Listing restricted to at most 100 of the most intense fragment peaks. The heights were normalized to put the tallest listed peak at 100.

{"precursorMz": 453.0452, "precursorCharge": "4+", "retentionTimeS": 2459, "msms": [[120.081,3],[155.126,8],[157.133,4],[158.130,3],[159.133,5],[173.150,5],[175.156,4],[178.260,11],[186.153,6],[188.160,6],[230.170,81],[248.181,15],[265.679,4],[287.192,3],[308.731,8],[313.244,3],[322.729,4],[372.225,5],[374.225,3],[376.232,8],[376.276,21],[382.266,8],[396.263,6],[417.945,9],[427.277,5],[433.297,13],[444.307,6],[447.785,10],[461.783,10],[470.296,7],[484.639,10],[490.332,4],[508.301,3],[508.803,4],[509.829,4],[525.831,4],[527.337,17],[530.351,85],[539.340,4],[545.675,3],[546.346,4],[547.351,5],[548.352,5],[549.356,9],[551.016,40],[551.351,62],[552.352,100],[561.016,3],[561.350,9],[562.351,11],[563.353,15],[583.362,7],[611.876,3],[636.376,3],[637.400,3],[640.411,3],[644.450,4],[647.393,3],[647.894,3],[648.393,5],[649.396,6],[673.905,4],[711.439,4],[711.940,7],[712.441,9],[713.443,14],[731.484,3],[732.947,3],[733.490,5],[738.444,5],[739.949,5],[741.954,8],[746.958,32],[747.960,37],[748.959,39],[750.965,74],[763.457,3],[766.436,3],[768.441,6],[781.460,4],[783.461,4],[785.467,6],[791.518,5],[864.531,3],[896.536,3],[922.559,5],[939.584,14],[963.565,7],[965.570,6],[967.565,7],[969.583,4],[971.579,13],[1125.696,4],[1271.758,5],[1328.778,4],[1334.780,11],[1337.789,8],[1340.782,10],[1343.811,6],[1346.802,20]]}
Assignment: [TMT6plex]-GK[TMT6plex]FMK[TMT6plex]PGK[TMT6plex]
Match confidence: very strong, 99%
Chemical formula: C73[13C]16H149N15[15N]4O17S
Monoisotopic mass: 1808.1518 Da
Error: -0.0 ppm
Bond coverage: 7 of 7
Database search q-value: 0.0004
Measured neutral mass: 1808.152 Da
Stretches of unproven order: none
Peak labels: 120.081 (imm. F); 230.170 (tag ion); 265.679 (y3^2+); 287.192 (b1); 322.729 (b2^2+); 376.276 (y1); 396.263 (b3^2+); 427.277 (b5^3+); 433.297 (y2); 444.307 (y4^2+); 461.783 (b4^2+); 509.829 (y5^2+); 530.351 (y3); 583.362 (y6^2+); 640.411 (b5^2+); 644.450 (b2); 791.518 (b3); 922.559 (b4)

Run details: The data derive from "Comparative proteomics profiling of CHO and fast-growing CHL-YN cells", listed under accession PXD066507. The sample comes from Cricetulus griseus. Sample details: tmt channels: CHO-K1-IgG cells, CHL-YN-IgG cells, lung tissue (triplicates); fraction: 23. Proteins were cut into peptides with trypsin. The instrument was Orbitrap Fusion Lumos, and the fragmentation method was HCD.